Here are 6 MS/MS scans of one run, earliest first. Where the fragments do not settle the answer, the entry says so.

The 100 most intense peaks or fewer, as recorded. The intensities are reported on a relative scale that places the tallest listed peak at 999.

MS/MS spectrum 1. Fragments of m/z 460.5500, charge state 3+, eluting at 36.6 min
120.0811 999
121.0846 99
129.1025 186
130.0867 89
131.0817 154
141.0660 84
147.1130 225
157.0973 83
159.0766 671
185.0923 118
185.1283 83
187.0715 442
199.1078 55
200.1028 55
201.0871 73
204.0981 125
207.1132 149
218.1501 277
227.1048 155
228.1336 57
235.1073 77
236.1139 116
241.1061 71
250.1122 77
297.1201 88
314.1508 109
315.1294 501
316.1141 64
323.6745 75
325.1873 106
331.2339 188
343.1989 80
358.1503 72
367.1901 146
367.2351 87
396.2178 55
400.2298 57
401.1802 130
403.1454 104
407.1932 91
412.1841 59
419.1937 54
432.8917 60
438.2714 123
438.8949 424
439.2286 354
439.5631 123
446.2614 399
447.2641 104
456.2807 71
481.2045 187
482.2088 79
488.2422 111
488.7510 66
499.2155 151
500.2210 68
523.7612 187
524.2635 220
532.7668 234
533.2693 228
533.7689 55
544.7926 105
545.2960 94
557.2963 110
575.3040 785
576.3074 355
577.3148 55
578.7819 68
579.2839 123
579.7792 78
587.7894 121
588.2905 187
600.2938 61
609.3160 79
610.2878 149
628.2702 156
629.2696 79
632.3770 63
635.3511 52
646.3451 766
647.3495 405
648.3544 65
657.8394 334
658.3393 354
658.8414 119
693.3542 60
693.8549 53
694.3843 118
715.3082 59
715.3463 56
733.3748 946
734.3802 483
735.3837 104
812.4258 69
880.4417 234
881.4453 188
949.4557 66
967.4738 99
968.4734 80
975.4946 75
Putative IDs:
1. DAQPSFSAEDIAK selected as M+1: probable
Molecular formula: C59H91N15O23
Intensity explained: 70%
Observed mass: 1378.628 Da (M+1 peak)
Identified fragments:
120.08  imm F
121.08  imm F iso1
129.10  y1-H2O
130.09  y1-NH3
147.11  y1
157.10  PS-CO internal
159.08  a2
185.09  PS internal
185.13  IA internal
187.07  b2
200.10  AQ internal
201.09  AE internal
207.11  SF-CO internal
218.15  y2
235.11  SF internal
297.12  b3-H2O
315.13  b3
316.11  AED internal
323.67  y6++
331.23  y3
367.19  y7++
403.15  SAED internal
412.18  b4
419.19  PSFS internal
446.26  y4
447.26  y4 iso1
481.20  b5-H2O
482.21  b5-H2O iso1
499.22  b5
500.22  b5 iso1
523.76  y10-H2O++
524.26  y10-H2O++ iso1
532.77  y10++
533.27  y10++ iso1
533.77  y10++ iso2
557.30  y5-H2O
575.30  y5
576.31  y5 iso1
577.31  y5 iso2
587.79  y11-H2O++
588.29  y11-H2O++ iso1
628.27  b6-H2O
629.27  b6-H2O iso1
646.35  y6
647.35  y6 iso1
648.35  y6 iso2
715.31  b7-H2O
733.37  y7
734.38  y7 iso1
735.38  y7 iso2
880.44  y8
881.45  y8 iso1
949.46  y9-H2O
967.47  y9
968.47  y9 iso1

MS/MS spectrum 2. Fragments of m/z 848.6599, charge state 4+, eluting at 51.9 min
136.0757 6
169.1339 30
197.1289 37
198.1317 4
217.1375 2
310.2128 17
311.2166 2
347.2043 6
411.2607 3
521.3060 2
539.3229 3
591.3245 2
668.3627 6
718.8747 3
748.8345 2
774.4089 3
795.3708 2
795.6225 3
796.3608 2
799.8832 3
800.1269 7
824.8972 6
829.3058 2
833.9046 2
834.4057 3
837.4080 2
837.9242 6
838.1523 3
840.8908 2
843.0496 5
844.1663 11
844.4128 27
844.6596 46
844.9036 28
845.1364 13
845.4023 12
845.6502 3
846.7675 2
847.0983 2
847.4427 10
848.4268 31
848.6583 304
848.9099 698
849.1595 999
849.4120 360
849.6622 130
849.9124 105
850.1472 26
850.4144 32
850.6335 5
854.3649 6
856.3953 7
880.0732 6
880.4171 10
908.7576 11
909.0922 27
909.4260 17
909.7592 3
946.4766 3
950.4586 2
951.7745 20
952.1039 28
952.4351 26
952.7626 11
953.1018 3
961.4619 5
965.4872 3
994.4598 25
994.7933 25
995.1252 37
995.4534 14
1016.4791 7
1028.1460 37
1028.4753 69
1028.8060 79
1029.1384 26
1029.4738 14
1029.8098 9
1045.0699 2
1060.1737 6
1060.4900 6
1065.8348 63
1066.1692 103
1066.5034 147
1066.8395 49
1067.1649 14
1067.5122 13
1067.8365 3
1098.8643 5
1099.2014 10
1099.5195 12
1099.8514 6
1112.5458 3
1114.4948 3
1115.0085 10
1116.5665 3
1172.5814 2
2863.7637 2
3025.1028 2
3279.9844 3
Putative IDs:
1. PVLTQESATYIAEEYSRLRSQDSMSSDTAR: probable
Molecular formula: C141H227N41O54S
Intensity explained: 83%
Observed mass: 3390.610 Da
Identified fragments:
136.08  imm Y
169.13  a2
197.13  b2
198.13  b2 iso1
310.21  b3
311.22  b3 iso1
347.20  y3
411.26  b4
521.31  b5-H2O
539.32  b5
668.36  b6
848.66  p++++
848.91  p++++ iso1
849.16  p++++ iso2
849.41  p++++ iso3
854.36  y8
908.76  y24+++
909.09  y24+++ iso1
909.43  y24+++ iso2
909.76  y24+++ iso3
951.77  y25+++
952.10  y25+++ iso1
952.44  y25+++ iso2
952.76  y25+++ iso3
961.46  b17-NH3++
994.46  y26+++
994.79  y26+++ iso1
995.13  y26+++ iso2
995.45  y26+++ iso3
1028.15  y27+++
1028.48  y27+++ iso1
1028.81  y27+++ iso2
1029.14  y27+++ iso3
1065.83  y28+++
1066.17  y28+++ iso1
1066.50  y28+++ iso2
1066.84  y28+++ iso3
1098.86  y29+++
1099.20  y29+++ iso1

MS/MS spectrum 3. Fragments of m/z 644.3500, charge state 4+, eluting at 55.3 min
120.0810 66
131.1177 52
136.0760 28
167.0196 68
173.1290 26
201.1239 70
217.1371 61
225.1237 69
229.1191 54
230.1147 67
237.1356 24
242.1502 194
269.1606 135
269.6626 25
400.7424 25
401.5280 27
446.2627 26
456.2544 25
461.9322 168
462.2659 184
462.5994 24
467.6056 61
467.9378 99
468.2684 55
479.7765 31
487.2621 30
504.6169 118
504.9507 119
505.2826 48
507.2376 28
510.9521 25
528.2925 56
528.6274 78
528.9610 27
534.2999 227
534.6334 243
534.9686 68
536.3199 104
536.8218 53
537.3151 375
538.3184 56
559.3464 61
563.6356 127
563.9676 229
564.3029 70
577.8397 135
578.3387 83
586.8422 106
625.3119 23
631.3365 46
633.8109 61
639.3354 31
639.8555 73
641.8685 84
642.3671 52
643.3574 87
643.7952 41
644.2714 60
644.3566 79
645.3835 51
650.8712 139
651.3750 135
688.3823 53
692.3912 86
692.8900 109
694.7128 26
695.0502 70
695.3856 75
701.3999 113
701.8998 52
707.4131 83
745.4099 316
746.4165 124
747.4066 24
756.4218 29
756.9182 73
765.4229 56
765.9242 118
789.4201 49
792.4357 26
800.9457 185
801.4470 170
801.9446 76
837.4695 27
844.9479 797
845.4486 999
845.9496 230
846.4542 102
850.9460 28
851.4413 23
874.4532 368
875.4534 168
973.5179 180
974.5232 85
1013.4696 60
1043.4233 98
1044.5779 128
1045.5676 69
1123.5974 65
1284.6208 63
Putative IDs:
1. HVITLHVSALTQTQAVEGEIDLAK selected as M+1: likely
2. HVITLHVSALTQTQ[Deamidated]AVEGEIDLAK: unlikely
Observed mass: 2573.371 Da (M+1 peak)
Identified fragments (first sequence):
201.12  y2-NH3
237.14  b2
400.74  b7++
446.26  y4
467.94  b13+++
468.27  b13+++ iso1
479.78  b9++
487.26  y9++
534.30  b15+++
534.63  b15+++ iso1
534.97  b15+++ iso2
536.32  b10++
536.82  b10++ iso1
559.35  y5
577.84  b11-H2O++
578.34  b11-H2O++ iso1
586.84  b11++
639.86  p-NH3++++
641.87  b12-H2O++
642.37  b12-H2O++ iso1
650.87  b12++
651.38  b12++ iso1
688.38  y6
692.39  b13-H2O++
692.89  b13-NH3++
701.40  b6
745.41  y7
746.42  y7 iso1
756.42  b14-H2O++
756.92  b14-NH3++
765.42  b14++
765.92  b14++ iso1
792.44  b15-NH3++
800.95  b15++
801.45  b15++ iso1
801.94  b15++ iso2
874.45  y8
875.45  y8 iso1
973.52  y9
974.52  y9 iso1

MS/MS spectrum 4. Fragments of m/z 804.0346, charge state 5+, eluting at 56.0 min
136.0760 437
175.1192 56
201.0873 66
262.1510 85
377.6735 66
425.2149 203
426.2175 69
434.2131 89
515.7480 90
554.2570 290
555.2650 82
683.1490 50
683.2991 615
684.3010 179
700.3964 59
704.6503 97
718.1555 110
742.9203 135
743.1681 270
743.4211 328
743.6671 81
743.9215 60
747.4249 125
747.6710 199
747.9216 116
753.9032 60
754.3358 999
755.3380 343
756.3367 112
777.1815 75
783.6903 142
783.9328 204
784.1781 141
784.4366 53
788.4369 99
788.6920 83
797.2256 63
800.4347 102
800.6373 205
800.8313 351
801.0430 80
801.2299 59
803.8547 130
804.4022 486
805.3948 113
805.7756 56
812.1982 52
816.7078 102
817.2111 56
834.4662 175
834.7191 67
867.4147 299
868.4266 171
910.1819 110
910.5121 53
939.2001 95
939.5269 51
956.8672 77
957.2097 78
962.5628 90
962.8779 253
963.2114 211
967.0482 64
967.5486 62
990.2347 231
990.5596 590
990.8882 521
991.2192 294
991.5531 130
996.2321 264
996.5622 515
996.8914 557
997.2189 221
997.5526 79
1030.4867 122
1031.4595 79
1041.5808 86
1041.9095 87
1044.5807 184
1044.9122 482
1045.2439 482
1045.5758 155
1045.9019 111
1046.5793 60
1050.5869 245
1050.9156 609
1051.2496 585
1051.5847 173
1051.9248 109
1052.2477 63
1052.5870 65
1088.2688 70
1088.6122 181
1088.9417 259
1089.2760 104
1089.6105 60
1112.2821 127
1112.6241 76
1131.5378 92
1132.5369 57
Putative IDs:
1. MVSAAFMKKYIHVAKIIKPVLTQESATYIAEEYSR: probable
Molecular formula: C184H295N45O51S2
Intensity explained: 49%
Observed mass: 4015.137 Da
Identified fragments:
136.08  imm Y
175.12  y1
201.09  AE internal
262.15  y2
377.67  y6++
425.21  y3
426.22  y3 iso1
434.21  y7++
515.75  y8++
554.26  y4
555.27  y4 iso1
683.30  y5
684.30  y5 iso1
753.90  b13++
754.34  y6
755.34  y6 iso1
756.34  y6 iso2
800.43  p-H2O^5
800.64  p-NH3^5
800.83  p-NH3^5 iso1
867.41  y7
996.23  b27+++
996.56  b27+++ iso1
996.89  b27+++ iso2
997.22  b27+++ iso3
1030.49  y8
1050.59  b28+++
1050.92  y27+++
1051.25  y27+++ iso1
1051.58  y27+++ iso2
1051.92  y27+++ iso3
1088.27  b29+++
1088.61  b29+++ iso1
1088.94  b29+++ iso2
1089.28  b29+++ iso3
1131.54  y9
1132.54  y9 iso1

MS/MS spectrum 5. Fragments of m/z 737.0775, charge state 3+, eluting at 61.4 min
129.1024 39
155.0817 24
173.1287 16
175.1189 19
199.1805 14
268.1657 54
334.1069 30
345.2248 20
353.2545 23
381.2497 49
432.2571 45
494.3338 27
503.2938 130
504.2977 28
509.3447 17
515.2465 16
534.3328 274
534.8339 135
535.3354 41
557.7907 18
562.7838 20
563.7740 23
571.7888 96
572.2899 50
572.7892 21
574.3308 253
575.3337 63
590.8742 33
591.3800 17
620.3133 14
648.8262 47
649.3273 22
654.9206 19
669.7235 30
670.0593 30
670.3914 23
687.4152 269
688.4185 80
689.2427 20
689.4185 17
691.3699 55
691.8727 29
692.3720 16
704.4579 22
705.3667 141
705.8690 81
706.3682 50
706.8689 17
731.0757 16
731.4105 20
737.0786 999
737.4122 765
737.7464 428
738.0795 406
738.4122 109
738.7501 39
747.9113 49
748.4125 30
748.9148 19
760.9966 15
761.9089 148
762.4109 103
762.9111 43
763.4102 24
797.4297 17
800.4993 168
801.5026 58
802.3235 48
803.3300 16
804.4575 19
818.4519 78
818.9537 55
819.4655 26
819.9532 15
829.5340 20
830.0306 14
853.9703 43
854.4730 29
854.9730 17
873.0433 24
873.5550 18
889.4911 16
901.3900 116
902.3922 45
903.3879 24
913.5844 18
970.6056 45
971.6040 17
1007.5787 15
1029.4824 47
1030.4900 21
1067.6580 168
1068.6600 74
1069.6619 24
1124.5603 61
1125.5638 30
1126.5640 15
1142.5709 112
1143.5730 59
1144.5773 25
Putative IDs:
1. SDMMSHLVKIPGIIIAASAVR: confident
Molecular formula: C97H169N27O27S2
Intensity explained: 92%
Observed mass: 2208.211 Da
Identified fragments:
155.08  PG internal
175.12  y1
268.17  IPG internal
334.11  b3
345.22  y3
381.25  IPGI internal
432.26  y4
494.33  PGIII internal
503.29  y5
504.30  y5 iso1
515.25  b9++
534.33  y11++
534.83  y11++ iso1
535.34  y11++ iso2
562.78  b10-H2O++
571.79  b10++
572.29  b10++ iso1
572.79  b10++ iso2
574.33  y6
575.33  y6 iso1
590.87  y12++
591.38  y12++ iso1
620.31  b11++
648.83  b12++
649.33  b12++ iso1
654.92  y13++
669.72  y19+++
670.06  y19+++ iso1
670.39  y19+++ iso2
687.42  y7
688.42  y7 iso1
689.24  b6
689.42  y7 iso2
704.46  y14++
705.37  b13++
705.87  b13++ iso1
706.37  b13++ iso2
706.87  b13++ iso3
731.08  p-H2O+++
731.41  p-H2O+++ iso1
737.08  p+++
737.41  p+++ iso1
737.75  p+++ iso2
738.08  p+++ iso3
761.00  y15++
761.91  b14++
762.41  b14++ iso1
762.91  b14++ iso2
763.41  b14++ iso3
800.50  y8
801.50  y8 iso1
802.32  b7
803.33  b7 iso1
818.45  b15++
818.95  b15++ iso1
829.53  y16++
830.03  y16++ iso1
853.97  b16++
854.47  b16++ iso1
854.97  b16++ iso2
873.04  y17++
889.49  b17++
901.39  b8
902.39  b8 iso1
903.39  b8 iso2
913.58  y9
970.61  y10
971.60  y10 iso1
1029.48  b9
1030.49  b9 iso1
1067.66  y11
1068.66  y11 iso1
1069.66  y11 iso2
1124.56  b10-H2O
1125.56  b10-H2O iso1
1126.56  b10-H2O iso2
1142.57  b10
1143.57  b10 iso1
1144.58  b10 iso2

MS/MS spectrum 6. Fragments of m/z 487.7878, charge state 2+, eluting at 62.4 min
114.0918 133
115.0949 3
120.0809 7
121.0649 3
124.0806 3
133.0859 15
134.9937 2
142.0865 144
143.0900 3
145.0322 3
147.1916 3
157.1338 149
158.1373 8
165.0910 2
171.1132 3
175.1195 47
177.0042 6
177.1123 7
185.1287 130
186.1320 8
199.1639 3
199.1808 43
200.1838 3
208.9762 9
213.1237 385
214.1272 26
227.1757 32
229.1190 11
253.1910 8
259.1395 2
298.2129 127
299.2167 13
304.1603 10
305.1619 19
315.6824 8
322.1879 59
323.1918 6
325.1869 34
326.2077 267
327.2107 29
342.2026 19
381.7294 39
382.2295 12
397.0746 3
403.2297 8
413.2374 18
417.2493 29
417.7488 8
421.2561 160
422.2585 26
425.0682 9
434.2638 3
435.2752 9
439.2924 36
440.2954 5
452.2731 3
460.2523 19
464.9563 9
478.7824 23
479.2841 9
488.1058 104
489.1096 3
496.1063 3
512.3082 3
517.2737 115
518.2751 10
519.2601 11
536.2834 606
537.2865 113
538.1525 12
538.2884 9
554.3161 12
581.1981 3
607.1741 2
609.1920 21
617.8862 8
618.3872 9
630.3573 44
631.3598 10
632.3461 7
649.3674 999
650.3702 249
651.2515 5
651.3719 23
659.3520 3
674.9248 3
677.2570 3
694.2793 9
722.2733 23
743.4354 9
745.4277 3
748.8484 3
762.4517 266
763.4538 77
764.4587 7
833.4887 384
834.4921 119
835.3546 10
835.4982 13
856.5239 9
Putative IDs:
1. [Acetyl]-VALLDVFR: confident
Molecular formula: C46H75N11O12
Intensity explained: 87%
Observed mass: 973.561 Da
Identified fragments:
114.09  a1
115.09  a1 iso1
120.08  imm F
142.09  b1
143.09  b1 iso1
175.12  y1
185.13  a2
186.13  a2 iso1
199.18  LL-CO internal
200.18  LL-CO internal iso1
213.12  b2
214.13  b2 iso1
227.18  LL internal
229.12  LD internal
298.21  a3
299.22  a3 iso1
305.16  y2-NH3
322.19  y2
323.19  y2 iso1
325.19  y5++
326.21  b3
327.21  b3 iso1
342.20  LLD internal
381.73  y6++
382.23  y6++ iso1
413.24  ALLD internal
417.25  y7++
417.75  y7++ iso1
421.26  y3
422.26  y3 iso1
439.29  b4
440.30  b4 iso1
478.78  p-H2O++
479.28  p-H2O++ iso1
518.28  y4-H2O
519.26  y4-NH3
536.28  y4
537.29  y4 iso1
538.29  y4 iso2
554.32  b5
632.35  y5-NH3
649.37  y5
650.37  y5 iso1
651.37  y5 iso2
745.43  y6-NH3
762.45  y6
763.45  y6 iso1
764.46  y6 iso2
833.49  y7
834.49  y7 iso1
835.50  y7 iso2

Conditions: Source organism: Homo sapiens. Peptides were produced with trypsin as the protease. Fragmentation was carried out by HCD.